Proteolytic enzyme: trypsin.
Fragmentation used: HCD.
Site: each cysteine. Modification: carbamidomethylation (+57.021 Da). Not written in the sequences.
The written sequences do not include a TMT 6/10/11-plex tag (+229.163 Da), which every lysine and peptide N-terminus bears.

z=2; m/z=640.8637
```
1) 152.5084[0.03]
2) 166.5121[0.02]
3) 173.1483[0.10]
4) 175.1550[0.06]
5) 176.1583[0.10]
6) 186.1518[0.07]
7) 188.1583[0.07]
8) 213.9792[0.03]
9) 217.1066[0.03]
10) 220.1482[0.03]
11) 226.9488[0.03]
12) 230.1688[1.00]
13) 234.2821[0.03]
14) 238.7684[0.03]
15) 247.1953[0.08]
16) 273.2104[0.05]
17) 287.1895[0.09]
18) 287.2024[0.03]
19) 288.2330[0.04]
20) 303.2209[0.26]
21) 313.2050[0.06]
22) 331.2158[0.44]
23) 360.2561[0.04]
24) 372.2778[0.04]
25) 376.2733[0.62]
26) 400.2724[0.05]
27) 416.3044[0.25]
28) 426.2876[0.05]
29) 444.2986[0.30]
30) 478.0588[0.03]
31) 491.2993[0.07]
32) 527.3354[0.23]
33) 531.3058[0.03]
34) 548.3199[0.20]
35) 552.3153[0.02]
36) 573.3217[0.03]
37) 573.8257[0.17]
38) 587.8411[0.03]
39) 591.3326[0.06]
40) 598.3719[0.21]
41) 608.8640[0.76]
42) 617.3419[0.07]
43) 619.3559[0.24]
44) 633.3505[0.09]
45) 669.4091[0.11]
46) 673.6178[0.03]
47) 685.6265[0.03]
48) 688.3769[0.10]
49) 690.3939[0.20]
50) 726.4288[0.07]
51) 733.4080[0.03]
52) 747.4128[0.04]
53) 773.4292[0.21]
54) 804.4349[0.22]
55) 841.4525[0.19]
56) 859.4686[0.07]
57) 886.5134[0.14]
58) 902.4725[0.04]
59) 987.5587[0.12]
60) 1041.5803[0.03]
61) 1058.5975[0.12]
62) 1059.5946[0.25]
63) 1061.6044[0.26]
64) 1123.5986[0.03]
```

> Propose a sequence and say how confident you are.
TLM(ox)AAGDK (confidence 0.99)

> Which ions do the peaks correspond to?
230.1688: tag ion
608.8640: prec-CH4SO^2
376.2733: y1
331.2158: b1
444.2986: b2
303.2209: a1
416.3044: a2
619.3559: y4
527.3354: b3-CH4SO
773.4292: y6-CH4SO
598.3719: b4-CH4SO
690.3939: y5
548.3199: y3
841.4525: b7-CH4SO
886.5134: y7-CH4SO
669.4091: b5-CH4SO
491.2993: y2
726.4288: b6-CH4SO
591.3326: b3
426.2876: b2-H2O
733.4080: b5
573.3217: b3-H2O

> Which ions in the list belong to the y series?
y1, y2, y3, y4 and y5.

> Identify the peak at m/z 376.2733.
At m/z 376.2733 the ion is y1, which denotes the last residue (K), charge 1+.

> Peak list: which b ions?
b1, b2, b3 and b5.

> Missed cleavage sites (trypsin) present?
None present.